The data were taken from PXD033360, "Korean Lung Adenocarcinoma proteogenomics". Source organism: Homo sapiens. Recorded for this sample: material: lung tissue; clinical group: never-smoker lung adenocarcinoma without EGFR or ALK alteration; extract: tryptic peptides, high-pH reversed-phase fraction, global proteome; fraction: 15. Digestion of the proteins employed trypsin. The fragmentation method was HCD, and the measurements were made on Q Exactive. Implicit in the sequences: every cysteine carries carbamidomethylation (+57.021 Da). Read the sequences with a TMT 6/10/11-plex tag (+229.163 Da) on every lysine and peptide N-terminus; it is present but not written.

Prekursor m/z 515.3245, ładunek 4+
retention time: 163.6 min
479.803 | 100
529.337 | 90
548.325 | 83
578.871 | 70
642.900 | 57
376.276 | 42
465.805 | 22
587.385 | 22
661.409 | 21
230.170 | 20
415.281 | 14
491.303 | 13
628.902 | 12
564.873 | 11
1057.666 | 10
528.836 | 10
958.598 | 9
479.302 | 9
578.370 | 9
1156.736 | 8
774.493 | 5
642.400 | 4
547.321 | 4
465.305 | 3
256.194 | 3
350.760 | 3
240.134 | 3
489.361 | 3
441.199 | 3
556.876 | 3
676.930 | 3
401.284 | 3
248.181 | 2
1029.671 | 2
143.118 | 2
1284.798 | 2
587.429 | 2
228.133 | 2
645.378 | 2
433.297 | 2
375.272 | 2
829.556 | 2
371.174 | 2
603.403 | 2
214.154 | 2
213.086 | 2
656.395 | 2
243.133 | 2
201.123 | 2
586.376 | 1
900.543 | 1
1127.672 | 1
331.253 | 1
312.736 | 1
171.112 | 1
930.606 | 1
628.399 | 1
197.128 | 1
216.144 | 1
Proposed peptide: KLEEVVQILGDK [0.99]
Mass error: -0.8 ppm
Bond coverage: 11 of 11
Neutral mass: 2057.269 Da
Assignments: int(LG-CO) (143.118), int(LG) (171.112), int(VQ) (228.133), whole tag (230.170), int(LE) (243.133), b2^2+ (350.760), y1 (376.276), b3^2+ (415.281), b4^2+ (479.803), y2 (491.303), b5^2+ (529.337), y3 (548.325), b6^2+ (578.871), b1 (587.429), b7^2+ (642.900), y4 (661.409), y5 (774.493), b3 (829.556), a4 (930.606), b4 (958.598), a5 (1029.671), b5 (1057.666), b6 (1156.736), b7 (1284.798)